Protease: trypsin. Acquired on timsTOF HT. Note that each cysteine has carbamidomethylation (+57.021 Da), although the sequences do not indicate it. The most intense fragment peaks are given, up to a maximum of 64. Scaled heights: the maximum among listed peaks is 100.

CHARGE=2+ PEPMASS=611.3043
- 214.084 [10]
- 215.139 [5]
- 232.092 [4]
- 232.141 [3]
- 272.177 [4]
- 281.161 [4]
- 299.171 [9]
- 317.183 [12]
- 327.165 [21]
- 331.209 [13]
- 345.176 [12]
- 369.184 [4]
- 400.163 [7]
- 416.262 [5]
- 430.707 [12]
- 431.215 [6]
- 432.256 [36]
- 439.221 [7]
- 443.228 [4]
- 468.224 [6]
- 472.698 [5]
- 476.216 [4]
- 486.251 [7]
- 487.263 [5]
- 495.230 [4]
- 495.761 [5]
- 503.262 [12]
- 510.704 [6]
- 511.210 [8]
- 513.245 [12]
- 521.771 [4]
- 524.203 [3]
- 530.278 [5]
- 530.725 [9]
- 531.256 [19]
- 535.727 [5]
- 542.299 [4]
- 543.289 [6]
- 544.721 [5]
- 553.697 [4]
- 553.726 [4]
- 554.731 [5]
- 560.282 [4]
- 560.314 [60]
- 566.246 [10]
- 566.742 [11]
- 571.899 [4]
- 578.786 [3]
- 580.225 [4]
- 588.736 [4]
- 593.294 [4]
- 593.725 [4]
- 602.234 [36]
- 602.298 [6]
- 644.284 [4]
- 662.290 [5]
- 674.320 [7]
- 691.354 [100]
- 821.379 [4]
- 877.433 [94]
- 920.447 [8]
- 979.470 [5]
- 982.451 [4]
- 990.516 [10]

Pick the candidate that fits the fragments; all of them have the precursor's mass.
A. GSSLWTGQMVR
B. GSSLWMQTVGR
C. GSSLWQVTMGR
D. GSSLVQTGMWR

B, i.e. GSSLWMQTVGR.

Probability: 0.99
Peak annotations:
214.084 → b3-H2O
232.092 → b3
232.141 → y2
317.183 → a4
327.165 → b4-H2O
331.209 → y3
345.176 → b4
430.707 → y7-NH3 2+
432.256 → y4
439.221 → y7 2+
495.761 → y8 2+
503.262 → a5
513.245 → b5-H2O
530.278 → y9-H2O 2+
531.256 → b5
542.299 → y5-H2O
543.289 → y5-NH3
560.314 → y5
602.298 → prec-H2O 2+
644.284 → b6-H2O
662.290 → b6
691.354 → y6
877.433 → y7
990.516 → y8